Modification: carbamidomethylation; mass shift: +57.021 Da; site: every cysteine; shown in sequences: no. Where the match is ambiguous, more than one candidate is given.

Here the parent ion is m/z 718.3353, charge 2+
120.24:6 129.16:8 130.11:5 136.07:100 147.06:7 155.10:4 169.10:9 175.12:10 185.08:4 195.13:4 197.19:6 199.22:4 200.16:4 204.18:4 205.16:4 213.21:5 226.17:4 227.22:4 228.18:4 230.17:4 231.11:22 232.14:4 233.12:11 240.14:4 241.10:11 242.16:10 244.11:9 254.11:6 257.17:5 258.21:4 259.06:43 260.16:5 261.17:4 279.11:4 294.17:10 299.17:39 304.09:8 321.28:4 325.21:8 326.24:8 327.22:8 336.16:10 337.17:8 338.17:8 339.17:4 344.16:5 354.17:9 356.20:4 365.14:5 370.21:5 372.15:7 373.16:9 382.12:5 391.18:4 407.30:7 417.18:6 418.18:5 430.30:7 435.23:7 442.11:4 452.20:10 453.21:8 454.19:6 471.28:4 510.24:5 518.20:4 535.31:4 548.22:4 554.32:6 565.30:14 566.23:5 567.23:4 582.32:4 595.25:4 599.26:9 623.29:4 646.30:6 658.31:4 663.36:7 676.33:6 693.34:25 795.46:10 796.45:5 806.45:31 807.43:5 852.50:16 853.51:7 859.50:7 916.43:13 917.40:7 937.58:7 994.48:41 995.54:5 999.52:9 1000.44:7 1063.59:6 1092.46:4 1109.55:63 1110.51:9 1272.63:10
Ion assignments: 175.12: y1, 299.17: a2, 338.17: y2, 435.23: y3-NH3, 442.11: b3, 452.20: y3, 471.28: a4, 565.30: y4, 566.23: y4 iso1, 676.33: y5-NH3, 693.34: y5, 806.45: y6, 807.43: y6 iso1, 937.58: y7, 994.48: y8, 995.54: y8 iso1, 1092.46: y9-NH3, 1109.55: y9, 1110.51: y9 iso1, 1272.63: y10
Candidates:
1) YYDGMIQLNYR - 0.99
Formula: C65H94N16O19S | Precursor mass error: -2.9 ppm | Matched intensity: 32% | Backbone bonds with an ion: 10 of 10 | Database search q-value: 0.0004 | From protein: Cation-independent mannose-6-phosphate receptor (IGF2R, P11717) | Protein positions: 700-710 | Organism: Homo sapiens | Measured neutral mass: 1434.656 Da | Termini: one end was not made by the enzyme | Order not shown by the fragments: none

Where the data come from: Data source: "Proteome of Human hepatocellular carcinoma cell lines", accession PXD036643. This one is from Homo sapiens. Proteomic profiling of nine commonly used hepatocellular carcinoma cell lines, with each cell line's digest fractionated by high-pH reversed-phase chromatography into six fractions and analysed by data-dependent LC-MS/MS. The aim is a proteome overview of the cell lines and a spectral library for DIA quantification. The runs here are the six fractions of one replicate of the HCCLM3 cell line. The protein sample was treated with trypsin for digestion. Which instrument and fragmentation? Q Exactive HF and HCD. Fragment m/z values are accurate only to about 0.5.